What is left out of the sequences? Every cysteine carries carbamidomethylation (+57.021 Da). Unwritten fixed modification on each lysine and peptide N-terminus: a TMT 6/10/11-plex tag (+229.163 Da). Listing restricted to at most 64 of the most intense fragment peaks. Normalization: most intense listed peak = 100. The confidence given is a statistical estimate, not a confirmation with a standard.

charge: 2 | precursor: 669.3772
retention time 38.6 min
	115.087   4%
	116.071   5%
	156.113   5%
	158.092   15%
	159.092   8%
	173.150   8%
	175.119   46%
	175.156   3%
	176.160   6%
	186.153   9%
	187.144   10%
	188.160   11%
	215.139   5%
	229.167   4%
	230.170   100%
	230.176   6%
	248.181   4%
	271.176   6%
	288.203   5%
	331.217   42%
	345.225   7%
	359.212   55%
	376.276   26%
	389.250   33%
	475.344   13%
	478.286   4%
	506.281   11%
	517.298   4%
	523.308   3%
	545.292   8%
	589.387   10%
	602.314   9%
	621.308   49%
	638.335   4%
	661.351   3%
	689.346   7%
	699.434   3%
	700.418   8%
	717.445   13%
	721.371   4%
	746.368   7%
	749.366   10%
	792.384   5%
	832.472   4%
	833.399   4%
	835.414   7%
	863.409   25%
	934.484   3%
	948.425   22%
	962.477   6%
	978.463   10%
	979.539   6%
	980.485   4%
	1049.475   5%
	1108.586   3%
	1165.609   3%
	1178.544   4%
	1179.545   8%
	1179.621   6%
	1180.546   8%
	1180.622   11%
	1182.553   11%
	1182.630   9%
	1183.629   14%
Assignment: EFDQNVK
Certainty: secure
Mods: only the fixed ones; Chemical formula: C54[13C]8H98N12[15N]2O18; Precursor mass error: +0.4 ppm; Matched intensity: 52%; Backbone bonds with an ion: 6 of 6; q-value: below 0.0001; Species: Homo sapiens; Precursor neutral mass: 1336.740 Da; Residues whose order the peaks leave open: none
Interpreted peaks: 230.170 -> whole tag, 331.217 -> a1+, 359.212 -> b1+, 376.276 -> y1+, 475.344 -> y2+, 478.286 -> a2+, 506.281 -> b2+, 589.387 -> y3+, 621.308 -> b3+, 699.434 -> y4-H2O+, 700.418 -> y4-NH3+, 717.445 -> y4+, 721.371 -> a4+, 749.366 -> b4+, 832.472 -> y5+, 835.414 -> a5+, 863.409 -> b5+, 934.484 -> a6+, 962.477 -> b6+, 979.539 -> y6+
Likely also present: EWGSGSDTLR/2 at m/z 668.84, with 175.119 -> y1+, 288.203 -> y2+, 389.250 -> y3+, 545.292 -> b2+, 602.314 -> b3+, 689.346 -> b4+, 746.368 -> b5+, 792.384 -> y8+, 833.399 -> b6+, 948.425 -> b7+, 978.463 -> y9+, 1049.475 -> b8+

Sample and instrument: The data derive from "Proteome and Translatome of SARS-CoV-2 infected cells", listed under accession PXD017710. In terms of species, the sample is from Homo sapiens. Recorded for this sample: run type: fraction series; material: cells; fraction: 3. Digestion was done with trypsin. Instrument = Q Exactive HF; fragmentation = HCD.